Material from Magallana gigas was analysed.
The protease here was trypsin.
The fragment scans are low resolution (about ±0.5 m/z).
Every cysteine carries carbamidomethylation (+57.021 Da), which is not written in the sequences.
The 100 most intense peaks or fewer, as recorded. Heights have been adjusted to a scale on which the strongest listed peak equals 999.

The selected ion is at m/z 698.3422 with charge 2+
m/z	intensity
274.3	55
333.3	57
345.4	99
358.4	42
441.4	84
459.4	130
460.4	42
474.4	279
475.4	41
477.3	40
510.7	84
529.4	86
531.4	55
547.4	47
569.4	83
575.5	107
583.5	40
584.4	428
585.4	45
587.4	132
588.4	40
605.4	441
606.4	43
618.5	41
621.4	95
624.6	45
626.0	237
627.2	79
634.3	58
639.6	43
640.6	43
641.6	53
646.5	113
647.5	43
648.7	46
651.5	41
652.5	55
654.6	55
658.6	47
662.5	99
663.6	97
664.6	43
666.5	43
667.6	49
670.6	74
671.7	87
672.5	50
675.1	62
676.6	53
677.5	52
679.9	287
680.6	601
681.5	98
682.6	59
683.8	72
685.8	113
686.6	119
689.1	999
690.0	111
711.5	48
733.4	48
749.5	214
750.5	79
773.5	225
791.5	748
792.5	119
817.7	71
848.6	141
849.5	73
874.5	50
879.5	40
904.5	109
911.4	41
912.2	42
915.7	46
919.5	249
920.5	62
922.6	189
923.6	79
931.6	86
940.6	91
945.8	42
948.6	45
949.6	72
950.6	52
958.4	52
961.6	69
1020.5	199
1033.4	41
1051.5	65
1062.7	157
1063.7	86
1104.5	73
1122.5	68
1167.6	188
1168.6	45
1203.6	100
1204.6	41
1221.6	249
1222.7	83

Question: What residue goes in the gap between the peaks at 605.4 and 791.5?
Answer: It works out to 186.1, which fits tryptophan (W) (residue mass 186.1).

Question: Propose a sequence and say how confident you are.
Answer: EVFTQWMEAVR
How sure: confident

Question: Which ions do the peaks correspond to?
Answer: 274.3 is y2, 345.4 is y3, 459.4 is b4-H2O, 474.4 is y4, 475.4 is y4 13C, 477.3 is b4, 575.5 is y9-H2O^2, 584.4 is y9^2, 587.4 is b5-H2O or y5-H2O, 605.4 is y5, 606.4 is y5 13C, 689.1 is precursor-H2O^2, 773.5 is b6-H2O or y6-H2O, 791.5 is y6, 792.5 is y6 13C, 904.5 is b7-H2O, 919.5 is y7, 920.5 is y7 13C, 922.6 is b7, 923.6 is b7 13C, 1020.5 is y8, 1033.4 is b8-H2O, 1051.5 is b8, 1104.5 is b9-H2O, 1122.5 is b9, 1167.6 is y9, 1168.6 is y9 13C, 1203.6 is b10-H2O, 1221.6 is b10, 1222.7 is b10 13C

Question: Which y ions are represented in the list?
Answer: y2, y3, y4, y5, y6, y7, y8 and y9.